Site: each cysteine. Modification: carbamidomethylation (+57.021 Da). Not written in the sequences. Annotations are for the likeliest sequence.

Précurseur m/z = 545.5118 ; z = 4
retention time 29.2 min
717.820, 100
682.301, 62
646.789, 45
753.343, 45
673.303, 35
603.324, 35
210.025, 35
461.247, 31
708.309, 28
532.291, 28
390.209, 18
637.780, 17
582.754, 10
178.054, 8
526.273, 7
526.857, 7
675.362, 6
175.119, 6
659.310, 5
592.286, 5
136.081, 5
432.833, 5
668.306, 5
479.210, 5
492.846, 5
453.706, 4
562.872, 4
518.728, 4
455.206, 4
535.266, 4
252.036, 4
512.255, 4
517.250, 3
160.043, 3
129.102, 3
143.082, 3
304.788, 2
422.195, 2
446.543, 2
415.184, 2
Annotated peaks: y1 +R at 175.119; y3 +SQ at 390.209; y4 +A at 461.247; y5 +A at 532.291; y6 +A at 603.324; b8(2+) at 518.728; b9(2+) +Q at 582.754; b10(2+) +Q at 646.789; b11(2+) +A at 682.301; b11(3+) at 455.206; b12(2+) +A at 717.820; b13(2+) +A at 753.343; b10-H2O(2+) at 637.780; b11-H2O(2+) at 673.303; int(AA) at 143.082
Best candidate: [Acetyl]-EQEGHRQEQQAAAAAAASQR (confidence 75%) or none of these (confidence 25%)
Neutral mass: 2178.018 Da

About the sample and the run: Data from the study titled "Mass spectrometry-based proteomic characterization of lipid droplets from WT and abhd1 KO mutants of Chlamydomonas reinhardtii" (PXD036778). Material from Chlamydomonas reinhardtii was analysed. Enzyme: trypsin. Acquisition instrument: Q Exactive HF.